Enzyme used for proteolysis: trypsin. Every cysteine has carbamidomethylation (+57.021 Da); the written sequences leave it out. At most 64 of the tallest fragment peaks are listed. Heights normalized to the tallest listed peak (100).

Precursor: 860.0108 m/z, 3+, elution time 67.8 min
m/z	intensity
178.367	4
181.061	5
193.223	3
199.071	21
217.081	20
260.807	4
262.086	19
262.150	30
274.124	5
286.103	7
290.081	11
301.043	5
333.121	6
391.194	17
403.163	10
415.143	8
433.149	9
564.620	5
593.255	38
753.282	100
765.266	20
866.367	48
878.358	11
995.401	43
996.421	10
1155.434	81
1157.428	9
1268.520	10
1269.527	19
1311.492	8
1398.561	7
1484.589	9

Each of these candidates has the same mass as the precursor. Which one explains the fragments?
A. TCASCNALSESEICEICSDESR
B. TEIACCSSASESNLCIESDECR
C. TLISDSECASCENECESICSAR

Selected: A, TCASCNALSESEICEICSDESR. Per candidate, the matched b and y ions number 13 for A, 0 for B and 0 for C.

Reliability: 99%
Fragment matches: 199.071 -> internal-SE-H2O; 217.081 -> internal-SE; 262.086 -> b2+; 262.150 -> y2+; 274.124 -> internal-IC; 290.081 -> internal-CE; 333.121 -> b3+; 391.194 -> y3+; 403.163 -> internal-EIC; 433.149 -> internal-ASCN; 593.255 -> y5+; 753.282 -> y6+; 765.266 -> b7+; 866.367 -> y7+; 878.358 -> b8+; 995.401 -> y8+; 1155.434 -> y9+; 1268.520 -> y10+; 1484.589 -> y12+